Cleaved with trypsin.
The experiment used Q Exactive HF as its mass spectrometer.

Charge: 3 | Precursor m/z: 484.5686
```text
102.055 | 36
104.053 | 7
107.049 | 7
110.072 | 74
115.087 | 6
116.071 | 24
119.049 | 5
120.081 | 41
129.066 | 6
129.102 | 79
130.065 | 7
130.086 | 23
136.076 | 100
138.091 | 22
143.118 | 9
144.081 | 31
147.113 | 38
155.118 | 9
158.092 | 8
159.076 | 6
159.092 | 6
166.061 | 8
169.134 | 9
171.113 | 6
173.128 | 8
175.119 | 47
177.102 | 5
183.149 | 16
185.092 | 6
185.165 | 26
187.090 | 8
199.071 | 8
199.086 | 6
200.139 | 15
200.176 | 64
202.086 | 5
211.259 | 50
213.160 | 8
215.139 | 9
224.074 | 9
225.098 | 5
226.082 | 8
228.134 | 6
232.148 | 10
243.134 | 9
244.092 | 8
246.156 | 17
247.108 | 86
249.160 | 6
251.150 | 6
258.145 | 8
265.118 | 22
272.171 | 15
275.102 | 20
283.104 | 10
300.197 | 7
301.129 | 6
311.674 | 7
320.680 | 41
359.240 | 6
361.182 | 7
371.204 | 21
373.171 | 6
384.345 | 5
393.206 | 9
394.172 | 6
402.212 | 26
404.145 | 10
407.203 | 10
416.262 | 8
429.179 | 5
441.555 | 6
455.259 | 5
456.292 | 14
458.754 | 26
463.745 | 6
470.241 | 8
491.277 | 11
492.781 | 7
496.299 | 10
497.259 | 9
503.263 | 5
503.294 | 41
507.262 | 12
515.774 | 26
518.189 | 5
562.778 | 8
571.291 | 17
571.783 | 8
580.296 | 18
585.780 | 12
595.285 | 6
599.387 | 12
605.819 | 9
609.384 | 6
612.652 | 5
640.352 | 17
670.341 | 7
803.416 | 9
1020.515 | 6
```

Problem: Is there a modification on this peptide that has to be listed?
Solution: No reportable modification.

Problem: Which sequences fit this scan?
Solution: EYENLYHSAVAR
How sure: 0.99

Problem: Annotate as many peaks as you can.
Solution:
- a1, 102.055
- Imm-H, 110.072
- Imm-Y, 136.076
- y1-17, 158.092
- y1, 175.119
- y2, 246.156
- int(SAV), 258.145
- a2, 265.118
- b2-18, 275.102
- y6-18^2+, 311.674
- y6^2+, 320.680
- y7-18^2+, 393.206
- y7^2+, 402.212
- b3-18, 404.145
- y4, 416.262
- y11^3+, 441.555
- y8^2+, 458.754
- y5, 503.294
- y9-17^2+, 507.262
- y9^2+, 515.774
- b4-18, 518.189
- y10-18^2+, 571.291
- y10-17^2+, 571.783
- y10^2+, 580.296
- y6, 640.352
- y7, 803.416